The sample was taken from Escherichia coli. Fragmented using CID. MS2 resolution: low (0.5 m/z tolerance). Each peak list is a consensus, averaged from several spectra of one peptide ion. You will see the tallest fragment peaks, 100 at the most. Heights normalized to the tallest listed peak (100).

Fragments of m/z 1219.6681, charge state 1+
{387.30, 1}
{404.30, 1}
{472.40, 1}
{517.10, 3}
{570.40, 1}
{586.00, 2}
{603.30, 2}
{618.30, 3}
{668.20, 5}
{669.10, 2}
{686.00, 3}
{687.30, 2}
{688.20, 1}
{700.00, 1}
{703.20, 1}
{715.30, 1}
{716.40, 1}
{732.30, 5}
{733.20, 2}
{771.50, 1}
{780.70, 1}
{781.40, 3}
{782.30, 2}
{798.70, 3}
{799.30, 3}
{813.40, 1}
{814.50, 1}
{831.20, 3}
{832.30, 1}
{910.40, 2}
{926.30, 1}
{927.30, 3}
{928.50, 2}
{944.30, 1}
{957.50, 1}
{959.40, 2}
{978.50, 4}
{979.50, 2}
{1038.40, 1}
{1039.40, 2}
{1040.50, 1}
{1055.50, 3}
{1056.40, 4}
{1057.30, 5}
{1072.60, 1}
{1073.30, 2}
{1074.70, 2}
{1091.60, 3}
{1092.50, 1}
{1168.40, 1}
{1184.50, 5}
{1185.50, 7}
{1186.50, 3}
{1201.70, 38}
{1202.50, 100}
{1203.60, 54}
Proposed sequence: QLFVNTLQEK
Match confidence: 0.99
Mods: none
Molecular formula: C55H90N14O17
Intensity explained: 52%
Backbone bonds with an ion: 4 of 9
From protein: Aspartate aminotransferase (aspC, P00509)
Protein's organism: Escherichia coli
Order taken from the database: F3-V4, T6-K10
Identified fragments: 618.30 y5; 732.30 y6; 978.50 y8; 1091.60 y9; 1055.50 b9-H2O; 1201.70 prec-H2O; 1202.50 prec-NH3; 733.20 y6 isotope; 979.50 y8 isotope; 1092.50 y9 isotope